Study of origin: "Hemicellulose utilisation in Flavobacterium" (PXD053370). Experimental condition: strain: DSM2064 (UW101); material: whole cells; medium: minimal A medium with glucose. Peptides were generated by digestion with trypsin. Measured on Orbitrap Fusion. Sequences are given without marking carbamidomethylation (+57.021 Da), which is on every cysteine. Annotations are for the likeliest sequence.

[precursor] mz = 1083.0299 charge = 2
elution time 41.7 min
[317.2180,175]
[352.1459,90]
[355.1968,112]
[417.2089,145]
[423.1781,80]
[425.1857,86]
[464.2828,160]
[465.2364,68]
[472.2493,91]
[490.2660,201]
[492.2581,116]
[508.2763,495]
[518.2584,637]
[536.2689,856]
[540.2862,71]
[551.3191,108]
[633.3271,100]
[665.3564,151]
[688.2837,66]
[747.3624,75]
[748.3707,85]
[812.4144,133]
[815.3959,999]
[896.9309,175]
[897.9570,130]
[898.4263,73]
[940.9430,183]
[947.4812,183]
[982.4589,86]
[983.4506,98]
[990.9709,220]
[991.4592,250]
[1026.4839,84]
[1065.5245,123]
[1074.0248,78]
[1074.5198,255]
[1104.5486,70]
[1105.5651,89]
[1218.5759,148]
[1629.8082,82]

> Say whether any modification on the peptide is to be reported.
No reportable modification.

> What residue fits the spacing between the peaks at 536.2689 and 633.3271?
A residue mass of 97.0528, that of proline (P), matches the observed gap of 97.0582.

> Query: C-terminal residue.
The residue is lysine (K).

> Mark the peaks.
317.2180 y(3) +GLK, 464.2828 y(4) +F, 551.3191 y(5) +S, 665.3564 y(6) +N, 812.4144 y(7) +F, 1104.5486 y(9) +EY, 1218.5759 y(10) +N, 1629.8082 y(14), 815.3959 y(14)^2, 896.9309 y(15)^2 +Y, 990.9709 y(17)^2 +TS, 1026.4839 y(18)^2 +A, 536.2689 b(5), 633.3271 b(6) +P, 747.3624 b(7) +N, 947.4812 b(9) +TV, 982.4589 y(17)-NH3^2, 355.1968 b(4)-H2O, 518.2584 b(5)-H2O, 508.2763 a(5), 1074.0248 precursor-H2O^2, 1074.5198 precursor-NH3^2

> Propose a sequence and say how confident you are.
IATSYPNTVNEYFNSFGLK - secure